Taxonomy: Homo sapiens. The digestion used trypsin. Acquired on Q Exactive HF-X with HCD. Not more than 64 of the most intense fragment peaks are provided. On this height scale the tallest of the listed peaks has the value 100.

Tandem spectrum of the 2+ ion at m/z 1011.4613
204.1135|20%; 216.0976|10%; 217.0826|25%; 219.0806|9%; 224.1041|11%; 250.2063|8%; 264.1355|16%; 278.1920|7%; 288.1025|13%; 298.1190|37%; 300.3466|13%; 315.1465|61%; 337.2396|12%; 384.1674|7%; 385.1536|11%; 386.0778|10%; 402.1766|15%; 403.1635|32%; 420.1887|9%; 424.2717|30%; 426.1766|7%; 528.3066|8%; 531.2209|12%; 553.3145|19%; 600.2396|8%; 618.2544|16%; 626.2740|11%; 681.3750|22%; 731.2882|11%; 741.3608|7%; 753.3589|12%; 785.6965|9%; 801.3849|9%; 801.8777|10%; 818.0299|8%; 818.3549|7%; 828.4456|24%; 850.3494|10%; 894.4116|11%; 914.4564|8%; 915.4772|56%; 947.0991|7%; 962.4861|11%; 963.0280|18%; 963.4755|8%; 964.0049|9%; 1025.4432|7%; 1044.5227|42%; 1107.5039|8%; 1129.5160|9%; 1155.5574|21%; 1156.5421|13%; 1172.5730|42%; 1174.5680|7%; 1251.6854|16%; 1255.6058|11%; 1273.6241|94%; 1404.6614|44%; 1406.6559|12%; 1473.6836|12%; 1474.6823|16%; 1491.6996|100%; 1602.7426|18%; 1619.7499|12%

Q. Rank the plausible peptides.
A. {"SEWQSMTQESFQESSVK[Label:2H(4)]": 0.99}

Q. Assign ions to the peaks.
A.
216.0976,QS internal
217.0826,b2
219.0806,SM internal
250.2063,y2
315.1465,WQ internal
337.2396,y3
384.1674,WQS-H2O internal
385.1536,b3-H2O
402.1766,WQS internal
403.1635,b3
424.2717,y4
531.2209,b4
553.3145,y5
600.2396,b5-H2O
618.2544,b5
681.3750,y6
731.2882,b6-H2O
801.3849,y14-H2O++
801.8777,y14-NH3++
828.4456,y7
850.3494,b7
894.4116,y15-H2O++
915.4772,y8
1044.5227,y9
1155.5574,y10-NH3
1172.5730,y10
1255.6058,y11-H2O
1273.6241,y11
1404.6614,y12
1473.6836,y13-H2O
1474.6823,y13-NH3
1491.6996,y13
1602.7426,y14-NH3
1619.7499,y14